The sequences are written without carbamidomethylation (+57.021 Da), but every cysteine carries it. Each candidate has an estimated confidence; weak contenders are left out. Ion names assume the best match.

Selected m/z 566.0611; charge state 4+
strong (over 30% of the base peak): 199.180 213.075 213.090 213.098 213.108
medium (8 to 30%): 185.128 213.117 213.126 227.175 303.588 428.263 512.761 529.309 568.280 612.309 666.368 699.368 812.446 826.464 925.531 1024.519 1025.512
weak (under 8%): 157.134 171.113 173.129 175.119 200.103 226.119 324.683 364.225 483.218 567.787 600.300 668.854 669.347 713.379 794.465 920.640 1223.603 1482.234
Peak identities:
y(1): 175.119
y(4): 428.263
y(5): 529.309
y(6): 666.368
y(7): 794.465
y(9): 1024.519
y(9) 2+: 512.761
y(11): 1223.603
y(11) 2+: 612.309
y(12) 2+: 668.854
b(2): 227.175
b(8): 826.464
b(9): 925.531
y(6)-H2O 2+: 324.683
y(10)-H2O 2+: 567.787
y(10)-NH3 2+: 568.280
a(2): 199.180
int(IA-CO): 157.134
int(IA): 185.128
int(AQ): 200.103
Peptide candidates:
  IIAGDKEVVIAQN[+0.9840]DKHTGPVR 0.98
Elemental formula: C98H165N29O32; Calculated mass: 2260.2175 Da; Bond coverage: 10 of 20; Protein match: Protein transport protein Sec31A (SEC31A, O94979); Protein positions: 106-126; Observed mass: 2260.215 Da; Stretches of unproven order: A3-V8, A11-Q12, N13-D14, G18-V20

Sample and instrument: The sample comes from Homo sapiens. Protease used: trypsin. Which fragmentation method? HCD.